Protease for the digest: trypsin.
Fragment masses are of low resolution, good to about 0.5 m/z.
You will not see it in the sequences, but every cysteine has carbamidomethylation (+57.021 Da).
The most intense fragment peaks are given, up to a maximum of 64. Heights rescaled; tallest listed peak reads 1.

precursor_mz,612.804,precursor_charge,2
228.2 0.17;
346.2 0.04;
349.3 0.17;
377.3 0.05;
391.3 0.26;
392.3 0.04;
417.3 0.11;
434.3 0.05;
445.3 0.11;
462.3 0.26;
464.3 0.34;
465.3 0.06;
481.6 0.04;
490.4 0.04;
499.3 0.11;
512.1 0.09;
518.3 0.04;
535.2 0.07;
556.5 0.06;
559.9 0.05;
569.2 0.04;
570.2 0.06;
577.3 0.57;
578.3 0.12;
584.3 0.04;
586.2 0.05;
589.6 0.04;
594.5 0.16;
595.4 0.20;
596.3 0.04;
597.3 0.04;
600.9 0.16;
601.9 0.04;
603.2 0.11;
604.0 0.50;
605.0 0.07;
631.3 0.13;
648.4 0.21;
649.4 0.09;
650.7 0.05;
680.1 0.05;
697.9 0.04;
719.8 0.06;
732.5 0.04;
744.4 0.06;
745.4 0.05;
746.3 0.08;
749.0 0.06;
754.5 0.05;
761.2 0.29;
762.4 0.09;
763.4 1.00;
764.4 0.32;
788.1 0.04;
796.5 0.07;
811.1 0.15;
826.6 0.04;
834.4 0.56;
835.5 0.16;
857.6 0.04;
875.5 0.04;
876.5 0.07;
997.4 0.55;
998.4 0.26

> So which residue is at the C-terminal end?
Arginine, i.e. R.

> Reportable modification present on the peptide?
No, none.

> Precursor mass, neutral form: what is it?
The m/z less the proton mass (1.00728), all multiplied by 2, is 1223.593 Da.

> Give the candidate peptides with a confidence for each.
INYAWLDSSR
How sure: confident, 99%
Next best: none found

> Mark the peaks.
mz,ion
349.3,y3
464.3,y4
577.3,y5
763.4,y6
834.4,y7
997.4,y8
499.3,y8^2
228.2,b2
391.3,b3
462.3,b4
648.4,b5
876.5,b7
746.3,y6-NH3
445.3,b4-NH3
631.3,b5-NH3
744.4,b6-NH3
434.3,a4
604.0,prec-H2O^2
392.3,b3 iso1
465.3,y4 iso1
578.3,y5 iso1
649.4,b5 iso1
764.4,y6 iso1
835.5,y7 iso1
998.4,y8 iso1